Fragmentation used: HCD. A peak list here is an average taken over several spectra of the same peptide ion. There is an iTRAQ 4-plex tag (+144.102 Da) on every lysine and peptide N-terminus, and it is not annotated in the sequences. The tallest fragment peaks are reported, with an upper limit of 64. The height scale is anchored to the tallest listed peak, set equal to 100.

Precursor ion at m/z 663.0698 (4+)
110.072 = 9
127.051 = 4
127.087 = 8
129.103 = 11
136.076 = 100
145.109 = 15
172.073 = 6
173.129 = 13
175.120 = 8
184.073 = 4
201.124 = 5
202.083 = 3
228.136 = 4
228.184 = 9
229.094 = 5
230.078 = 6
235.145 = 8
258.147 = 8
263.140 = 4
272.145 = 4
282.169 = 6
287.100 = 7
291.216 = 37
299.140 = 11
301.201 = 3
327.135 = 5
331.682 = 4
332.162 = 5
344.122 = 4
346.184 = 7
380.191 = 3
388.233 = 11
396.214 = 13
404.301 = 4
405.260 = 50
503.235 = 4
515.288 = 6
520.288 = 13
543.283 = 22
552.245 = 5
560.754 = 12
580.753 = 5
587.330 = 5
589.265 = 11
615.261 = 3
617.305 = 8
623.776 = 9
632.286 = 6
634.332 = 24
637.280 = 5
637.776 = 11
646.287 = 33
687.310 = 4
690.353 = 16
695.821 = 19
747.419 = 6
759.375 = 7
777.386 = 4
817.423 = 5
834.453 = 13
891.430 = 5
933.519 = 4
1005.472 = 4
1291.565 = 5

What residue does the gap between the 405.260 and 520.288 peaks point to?
The gap amounts to 115.028; the matching residue is aspartate (D) at residue mass 115.027.

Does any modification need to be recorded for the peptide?
No.

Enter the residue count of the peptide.
The peptide is 21 residues long.

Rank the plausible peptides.
HNFFSGGNDGNVYYVSLNDNK
Confidence: high, 99%

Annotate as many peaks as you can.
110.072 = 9 immonium H
127.051 = 4 none
127.087 = 8 none
129.103 = 11 none
136.076 = 100 immonium Y
145.109 = 15 cleaved tag
172.073 = 6 int. GN
173.129 = 13 int. SL-CO
175.120 = 8 none
184.073 = 4 int. SGG-H2O
201.124 = 5 int. SL
202.083 = 3 int. SGG
228.136 = 4 int. LN
228.184 = 9 none
229.094 = 5 int. GGN
230.078 = 6 int. ND
235.145 = 8 none
258.147 = 8 none
263.140 = 4 b3-H2O^2
272.145 = 4 b3^2
282.169 = 6 b1
287.100 = 7 int. GND
291.216 = 37 y1
299.140 = 11 int. YY-CO
301.201 = 3 none
327.135 = 5 int. YY
331.682 = 4 none
332.162 = 5 none
344.122 = 4 int. NDN
346.184 = 7 none
380.191 = 3 b5-H2O^2
388.233 = 11 y2-NH3
396.214 = 13 b2
404.301 = 4 none
405.260 = 50 y2
503.235 = 4 b8^2
515.288 = 6 a3
520.288 = 13 y3
543.283 = 22 b3
552.245 = 5 b9-NH3^2
560.754 = 12 b9^2
580.753 = 5 b10-NH3^2
587.330 = 5 none
589.265 = 11 b10^2
615.261 = 3 none
617.305 = 8 y4-NH3
623.776 = 9 none
632.286 = 6 none
634.332 = 24 y4
637.280 = 5 b11-H2O^2
637.776 = 11 b11-NH3^2
646.287 = 33 b11^2
687.310 = 4 b12-NH3^2
690.353 = 16 b4
695.821 = 19 b12^2
747.419 = 6 y5
759.375 = 7 b5-H2O
777.386 = 4 b5
817.423 = 5 y6-NH3
834.453 = 13 y6
891.430 = 5 b7
933.519 = 4 y7
1005.472 = 4 b8
1291.565 = 5 b11

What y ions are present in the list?
y1, y2, y3, y4, y5, y6 and y7.